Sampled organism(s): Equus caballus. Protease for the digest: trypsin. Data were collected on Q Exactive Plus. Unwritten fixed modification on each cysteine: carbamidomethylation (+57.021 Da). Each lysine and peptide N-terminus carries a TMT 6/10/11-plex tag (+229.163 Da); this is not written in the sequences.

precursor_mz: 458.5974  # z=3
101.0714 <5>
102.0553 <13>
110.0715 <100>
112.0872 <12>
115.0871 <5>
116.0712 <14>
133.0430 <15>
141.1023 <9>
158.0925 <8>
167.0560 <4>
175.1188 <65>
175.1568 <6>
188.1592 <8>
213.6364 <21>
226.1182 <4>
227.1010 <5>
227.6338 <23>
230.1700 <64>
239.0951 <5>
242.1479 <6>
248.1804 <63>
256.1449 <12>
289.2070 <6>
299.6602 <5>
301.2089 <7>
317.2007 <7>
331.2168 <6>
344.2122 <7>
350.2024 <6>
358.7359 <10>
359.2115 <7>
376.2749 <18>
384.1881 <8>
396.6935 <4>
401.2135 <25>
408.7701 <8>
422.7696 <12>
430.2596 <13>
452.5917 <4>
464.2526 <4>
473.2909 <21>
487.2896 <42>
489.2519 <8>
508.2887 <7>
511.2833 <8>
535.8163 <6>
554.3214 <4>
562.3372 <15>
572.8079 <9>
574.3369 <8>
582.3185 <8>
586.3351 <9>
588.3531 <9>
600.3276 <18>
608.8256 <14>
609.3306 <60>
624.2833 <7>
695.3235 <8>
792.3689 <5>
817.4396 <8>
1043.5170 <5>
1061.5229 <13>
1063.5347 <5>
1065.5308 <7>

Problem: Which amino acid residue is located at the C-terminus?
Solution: Arginine (R).

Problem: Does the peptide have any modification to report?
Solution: No modifications to list.

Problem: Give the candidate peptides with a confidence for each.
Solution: EKQEPER (prob. 98%)

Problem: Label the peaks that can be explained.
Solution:
y1+: 175.1188
cleaved tag: 230.1700
b4++: 487.2896
y3+: 401.2135
b6++: 600.3276
immonium E: 102.0553
b3++: 422.7696
immonium R-NH3: 112.0872
b2++: 358.7359
y1-NH3+: 158.0925
y3-NH3+: 384.1881
b1+: 359.2115
y6++: 508.2887
a1+: 331.2168
b5++: 535.8163
immonium Q: 101.0714
precursor-H2O+++: 452.5917